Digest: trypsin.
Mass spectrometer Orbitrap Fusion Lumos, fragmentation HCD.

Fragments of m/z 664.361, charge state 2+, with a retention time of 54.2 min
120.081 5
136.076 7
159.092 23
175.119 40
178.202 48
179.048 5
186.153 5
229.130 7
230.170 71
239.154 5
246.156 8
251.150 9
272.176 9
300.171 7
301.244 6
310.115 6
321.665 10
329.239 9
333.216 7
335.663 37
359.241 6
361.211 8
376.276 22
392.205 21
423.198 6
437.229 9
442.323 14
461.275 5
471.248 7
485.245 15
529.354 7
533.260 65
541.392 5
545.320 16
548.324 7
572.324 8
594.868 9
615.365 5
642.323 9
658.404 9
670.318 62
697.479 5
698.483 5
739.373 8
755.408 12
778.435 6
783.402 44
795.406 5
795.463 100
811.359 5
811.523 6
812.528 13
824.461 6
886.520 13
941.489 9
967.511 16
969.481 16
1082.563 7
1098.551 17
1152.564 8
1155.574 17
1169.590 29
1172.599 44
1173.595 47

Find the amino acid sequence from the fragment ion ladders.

Precursor at m/z 664.361 and 2+, hence neutral mass 1326.707 Da.

y-ion ladder, read starting at the C-terminus, from H2O plus a proton (19.018):
y1 175.119: +156.101 = R
y2 246.156: +71.037 = A
y3 359.241: +113.085 = L/I
y4 545.320: +186.079 = W
y5 658.404: +113.084 = L/I
y6 795.463: +137.059 = H
y8 967.511: +172.048 = possibly D + G
Last y ion to MH+: 360.20 = M with the terminal +229.16

Here is the b series, read from the N-terminus and starting from a proton (1.007):
b1 361.211: +360.204 = M with the terminal +229.16
b3 533.260: +172.049 = possibly D + G
b4 670.318: +137.058 = H
b5 783.402: +113.084 = L/I
b6 969.481: +186.079 = W
b7 1082.563: +113.082 = L/I
From the last b ion up to MH+ less water: 227.14 = possibly A + R, or L/I + N, or Q + V

Partial sequence: (+229.16)-M<gap 172.049>HLWLAR. Each L may be isoleucine.

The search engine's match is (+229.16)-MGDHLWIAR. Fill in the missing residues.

172.049 Da is GD, whose residues add up to 172.048.
Peptide mass: 1326.707 Da (calculated).

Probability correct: 99%
Fragment ions: {"795.463": "y6", "230.170": "tag ion", "533.260": "b3", "670.318": "b4", "783.402": "b5", "175.119": "y1", "335.663": "b4 2+", "159.092": "imm. W", "392.205": "b5 2+", "969.481": "b6", "967.511": "y8", "545.320": "y4", "485.245": "b6 2+", "755.408": "a5", "251.150": "int(HL)", "941.489": "a6", "437.229": "int(HLW)", "272.176": "int(LW-CO)", "658.404": "y5", "642.323": "a4", "246.156": "y2", "361.211": "b1", "333.216": "a1", "1082.563": "b7", "300.171": "int(LW)", "229.130": "y2-NH3", "359.241": "y3", "310.115": "int(GDH)", "423.198": "int(GDHL)", "778.435": "y6-NH3"}